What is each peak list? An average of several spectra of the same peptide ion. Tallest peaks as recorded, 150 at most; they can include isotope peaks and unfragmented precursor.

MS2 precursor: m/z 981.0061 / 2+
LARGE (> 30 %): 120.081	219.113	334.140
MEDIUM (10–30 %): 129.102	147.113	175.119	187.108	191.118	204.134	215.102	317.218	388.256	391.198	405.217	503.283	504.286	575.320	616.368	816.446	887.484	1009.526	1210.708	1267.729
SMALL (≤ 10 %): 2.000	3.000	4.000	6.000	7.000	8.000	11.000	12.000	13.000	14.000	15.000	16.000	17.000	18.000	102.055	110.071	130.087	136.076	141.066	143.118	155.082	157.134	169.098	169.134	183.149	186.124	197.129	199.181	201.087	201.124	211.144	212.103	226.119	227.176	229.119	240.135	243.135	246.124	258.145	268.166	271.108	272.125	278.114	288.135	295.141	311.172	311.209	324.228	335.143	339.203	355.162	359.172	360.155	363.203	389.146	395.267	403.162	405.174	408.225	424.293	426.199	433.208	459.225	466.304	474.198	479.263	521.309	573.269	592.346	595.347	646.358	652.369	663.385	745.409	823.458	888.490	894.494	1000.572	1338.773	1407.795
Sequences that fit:
- FADVAC(+15.99)AGPLLAAELDALGK [0.99]
Modifications: oxidation on C6
Molecular formula: C87H141N21O28S
Calculated monoisotopic mass: 1959.9976 Da
Explained intensity: 65%
Bonds covered: 16 of 19
Protein: Phosphoglycerate kinase (pgk, P0A799)
Organism: Escherichia coli
Peak assignments: 147.113 y(1), 204.134 y(2), 317.218 y(3), 388.256 y(4), 503.283 y(5), 616.368 y(6), 745.409 y(7), 816.446 y(8), 887.484 y(9), 1000.572 y(10), 1210.708 y(12), 1267.729 y(13), 1338.773 y(14), 219.113 b(2), 334.140 b(3), 433.208 b(4), 129.102 y(1)-H2O, 130.087 y(1)-NH3, 186.124 y(2)-H2O, 187.108 y(2)-NH3, 191.118 a(2), 405.217 a(4), 155.082 int. GP, 183.149 int. PL-CO, 199.181 int. LL-CO, 201.087 int. AE, 201.124 int. LD-CO, 211.144 int. PL, 215.102 int. DV, 226.119 int. AGP, 227.176 int. LL, 229.119 int. LD, 243.135 int. EL, 268.166 int. GPL, 272.125 int. AAE, 324.228 int. PLL, 339.203 int. AGPL, 395.267 int. PLLA, 466.304 int. PLLAA, 595.347 int. PLLAAE, 102.055 imm(E), 120.081 imm(F), 335.143 b(3) 13C, 888.490 y(9) 13C

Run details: The specimen is from Escherichia coli. Fragmentation = HCD.